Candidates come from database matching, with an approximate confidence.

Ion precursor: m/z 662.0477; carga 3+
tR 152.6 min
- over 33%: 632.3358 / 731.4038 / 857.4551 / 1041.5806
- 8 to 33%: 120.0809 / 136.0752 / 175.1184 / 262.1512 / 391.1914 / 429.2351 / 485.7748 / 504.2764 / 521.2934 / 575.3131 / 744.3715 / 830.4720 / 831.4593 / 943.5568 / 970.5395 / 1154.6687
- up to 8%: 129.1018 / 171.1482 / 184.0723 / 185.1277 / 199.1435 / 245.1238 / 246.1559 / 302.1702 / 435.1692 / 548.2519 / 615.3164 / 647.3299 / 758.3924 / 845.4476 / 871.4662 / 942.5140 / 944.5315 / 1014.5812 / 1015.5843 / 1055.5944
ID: VPIPC(+71.04)YLIALVVGALESR
Confidence in the match: medium
Close rivals: none
Peak annotations: y6 632.3358; y7 731.4038; b9 1041.5806; b7 857.4551; y8 830.4720; y2 262.1512; y5 575.3131; b8 970.5395; b10 1154.6687; y4 504.2764; y3 391.1914; y9 943.5568; imm Y 136.0752; b6 744.3715; y1 175.1184; int. IPC(+71.04)Y 548.2519; int. IA 185.1277; int. PIPC(+71.04)YL 758.3924; int. PC(+71.04)Y 435.1692; int. VV-CO 171.1482; y10 M+1 1015.5843; int. VV 199.1435; y6-NH3 615.3164; y2-NH3 245.1238; y10 1014.5812

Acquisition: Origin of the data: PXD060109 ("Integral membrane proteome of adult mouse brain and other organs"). Origin (species): Mus musculus. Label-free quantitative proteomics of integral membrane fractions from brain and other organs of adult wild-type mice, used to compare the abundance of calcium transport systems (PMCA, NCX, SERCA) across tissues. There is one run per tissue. Recorded for this sample: genotype: wild type; material: bladder; extract: integral membrane fraction (carbonate-extracted); time: adult. The proteins had been digested by trypsin.